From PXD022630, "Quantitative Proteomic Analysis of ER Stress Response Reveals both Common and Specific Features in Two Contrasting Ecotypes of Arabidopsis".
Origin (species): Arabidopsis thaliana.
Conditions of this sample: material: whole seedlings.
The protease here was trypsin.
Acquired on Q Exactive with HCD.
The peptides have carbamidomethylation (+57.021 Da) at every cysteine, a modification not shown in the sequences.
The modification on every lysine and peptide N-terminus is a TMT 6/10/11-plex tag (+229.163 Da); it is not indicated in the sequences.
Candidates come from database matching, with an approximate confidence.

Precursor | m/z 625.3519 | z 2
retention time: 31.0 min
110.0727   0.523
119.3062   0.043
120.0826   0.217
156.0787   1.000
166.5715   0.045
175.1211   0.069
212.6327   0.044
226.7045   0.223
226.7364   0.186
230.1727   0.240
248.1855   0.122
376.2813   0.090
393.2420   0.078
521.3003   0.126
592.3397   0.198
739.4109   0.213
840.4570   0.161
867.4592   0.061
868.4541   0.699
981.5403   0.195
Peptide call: YQAFELIH (very strong)
Modifications: only the fixed ones | Chemical formula: C57[13C]4H89N12[15N]O15 | Explained intensity: 81% | Cleavages seen: 7 of 7 | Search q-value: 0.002 | Residues the ladder does not order: none
Peak labels: 156.0787 [y(1)+], 393.2420 [b(1)+], 521.3003 [b(2)+], 592.3397 [b(3)+], 739.4109 [b(4)+], 868.4541 [b(5)+], 981.5403 [b(6)+], 840.4570 [a(5)+], 110.0727 [imm. H], 120.0826 [imm. F], 230.1727 [tag ion]